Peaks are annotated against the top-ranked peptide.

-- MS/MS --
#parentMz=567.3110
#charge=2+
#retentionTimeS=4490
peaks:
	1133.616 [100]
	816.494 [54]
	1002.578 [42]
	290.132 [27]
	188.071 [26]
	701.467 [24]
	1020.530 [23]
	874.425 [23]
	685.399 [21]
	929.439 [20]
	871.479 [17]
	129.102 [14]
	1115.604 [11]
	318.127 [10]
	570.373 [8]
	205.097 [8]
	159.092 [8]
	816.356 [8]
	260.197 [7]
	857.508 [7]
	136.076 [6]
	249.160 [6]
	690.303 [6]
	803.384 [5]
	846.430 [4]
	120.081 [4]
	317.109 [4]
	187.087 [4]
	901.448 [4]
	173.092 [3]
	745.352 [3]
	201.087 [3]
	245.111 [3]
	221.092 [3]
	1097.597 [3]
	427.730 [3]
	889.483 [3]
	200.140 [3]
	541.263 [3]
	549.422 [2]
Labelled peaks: 159.092 (imm W), 260.197 (y2), 290.132 (a2), 318.127 (b2), 690.303 (b5), 701.467 (y6), 803.384 (b6), 816.494 (y7), 846.430 (a7), 874.425 (b7), 1002.578 (y8), 1133.616 (p)
Possible peptides:
1) MWDTRIAKL [99%]
Cleavages seen: 6 of 8; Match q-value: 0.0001; Source protein: DNA replication complex GINS protein PSF2 (GINS2, Q9Y248); Position in protein: 120-128; Species: Homo sapiens; Neutral mass: 1132.607 Da; Residues whose order the peaks leave open: T4-R5, K8-L9

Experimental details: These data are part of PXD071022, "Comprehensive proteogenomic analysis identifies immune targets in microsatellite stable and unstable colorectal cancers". Sample: Homo sapiens. Conditions of this sample: material: primary tumor tissue (sigmoid colon); clinical group: colon adenocarcinoma; extract: HLA class I peptides (W6/32 immunoprecipitation). Proteolytic digestion was not part of the sample preparation. MS instrument: Orbitrap Ascend.